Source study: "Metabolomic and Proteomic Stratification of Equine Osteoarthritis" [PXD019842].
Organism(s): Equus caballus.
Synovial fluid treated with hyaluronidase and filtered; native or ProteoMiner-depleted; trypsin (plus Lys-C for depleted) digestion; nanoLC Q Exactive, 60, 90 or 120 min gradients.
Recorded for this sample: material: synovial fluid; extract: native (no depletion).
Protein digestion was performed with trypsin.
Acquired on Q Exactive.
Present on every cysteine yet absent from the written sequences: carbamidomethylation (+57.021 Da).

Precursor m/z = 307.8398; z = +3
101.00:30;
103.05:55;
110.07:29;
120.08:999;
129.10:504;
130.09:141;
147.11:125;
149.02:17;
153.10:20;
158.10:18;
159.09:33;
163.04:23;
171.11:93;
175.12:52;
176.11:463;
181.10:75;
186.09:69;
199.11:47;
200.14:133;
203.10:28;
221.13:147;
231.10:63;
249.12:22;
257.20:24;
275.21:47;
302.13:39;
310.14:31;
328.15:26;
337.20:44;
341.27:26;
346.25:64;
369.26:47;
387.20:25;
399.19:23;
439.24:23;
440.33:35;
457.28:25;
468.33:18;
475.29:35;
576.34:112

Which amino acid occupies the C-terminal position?
The residue is lysine (K).

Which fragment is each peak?
y_1 +K (147.11), y_2 +K (275.21), y_3 +A (346.25), y_4 +E (475.29), y_5 +T (576.34), y_6++ +P (337.20), b_2 +FT (249.12), y_1-H2O (129.10), y_1-NH3 (130.09), y_2-H2O (257.20), y_4-H2O (457.28), a_2 (221.13), int. TP-CO (171.11), int. TP-H2O (181.10), int. TP (199.11), int. AK (200.14), int. TE-CO (203.10), int. TE (231.10), int. TEA (302.13), int. PTE-H2O (310.14), int. PTE (328.15), int. PTEA (399.19), imm F (120.08)

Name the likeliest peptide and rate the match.
FTPTEAKK
Assignment confidence: very high, 99%
Other candidates: none in contention

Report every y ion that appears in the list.
y1, y2, y3, y4, y5 and y6.

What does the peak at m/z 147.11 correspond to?
The peak at m/z 147.11 is y_1: the last residue (K), charge 1+.

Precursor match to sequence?
m/z (calc) = 307.8395; error = +0.9 ppm.

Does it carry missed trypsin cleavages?
The peptide has 1, after K7.